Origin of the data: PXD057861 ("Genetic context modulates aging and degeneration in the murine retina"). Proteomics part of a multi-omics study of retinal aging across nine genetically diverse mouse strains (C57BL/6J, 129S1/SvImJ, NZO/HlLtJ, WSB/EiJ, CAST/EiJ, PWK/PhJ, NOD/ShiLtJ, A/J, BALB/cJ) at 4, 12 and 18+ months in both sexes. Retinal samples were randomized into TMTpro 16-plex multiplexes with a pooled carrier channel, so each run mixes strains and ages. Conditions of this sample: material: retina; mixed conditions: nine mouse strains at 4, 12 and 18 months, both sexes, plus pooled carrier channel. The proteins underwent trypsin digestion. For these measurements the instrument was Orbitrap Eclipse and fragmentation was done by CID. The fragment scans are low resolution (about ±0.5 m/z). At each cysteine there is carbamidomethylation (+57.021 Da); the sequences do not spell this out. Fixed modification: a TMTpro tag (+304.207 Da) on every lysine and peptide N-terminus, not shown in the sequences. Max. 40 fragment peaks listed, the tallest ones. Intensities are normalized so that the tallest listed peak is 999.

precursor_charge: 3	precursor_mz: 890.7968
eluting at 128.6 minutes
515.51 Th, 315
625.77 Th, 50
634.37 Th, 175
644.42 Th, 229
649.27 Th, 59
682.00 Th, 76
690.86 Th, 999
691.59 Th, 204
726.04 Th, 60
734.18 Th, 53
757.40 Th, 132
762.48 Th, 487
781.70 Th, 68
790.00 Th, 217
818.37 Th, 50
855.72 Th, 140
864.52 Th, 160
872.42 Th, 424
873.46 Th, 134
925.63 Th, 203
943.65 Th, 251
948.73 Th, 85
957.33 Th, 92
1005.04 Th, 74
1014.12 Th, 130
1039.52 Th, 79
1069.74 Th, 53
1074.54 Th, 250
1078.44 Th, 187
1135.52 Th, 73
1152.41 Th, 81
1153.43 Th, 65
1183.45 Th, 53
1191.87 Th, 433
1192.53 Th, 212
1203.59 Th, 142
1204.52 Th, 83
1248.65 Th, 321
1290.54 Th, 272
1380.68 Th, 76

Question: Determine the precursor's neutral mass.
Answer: With 1.00728 as the proton mass, (m/z − 1.00728) × 3 = 2669.369 Da.

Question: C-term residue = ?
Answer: The residue is arginine (R).

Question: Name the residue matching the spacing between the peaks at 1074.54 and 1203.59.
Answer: Taking the difference yields 129.05, in agreement with glutamate (E), residue mass 129.04.

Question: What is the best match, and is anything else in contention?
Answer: GSVTIYNNNLSEMADLENILR (prob. 99%)

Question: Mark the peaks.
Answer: 515.51 [y4]; 634.37 [b9^2]; 644.42 [y5]; 649.27 [b4]; 682.00 [b10-H2O^2]; 690.86 [b10^2]; 757.40 [y6]; 762.48 [b5]; 790.00 [b12-H2O^2]; 855.72 [b13-H2O^2]; 864.52 [b13^2 or y15-H2O^2]; 872.42 [y7]; 925.63 [b6]; 943.65 [y8]; 948.73 [b15-H2O^2]; 957.33 [b15^2]; 1005.04 [b16-H2O^2]; 1014.12 [b16^2]; 1039.52 [b7]; 1069.74 [b17-H2O^2]; 1074.54 [y9]; 1078.44 [b17^2]; 1191.87 [b19^2]; 1203.59 [y10]; 1204.52 [y10 13C]; 1248.65 [b20^2]; 1290.54 [y11]; 1380.68 [b10]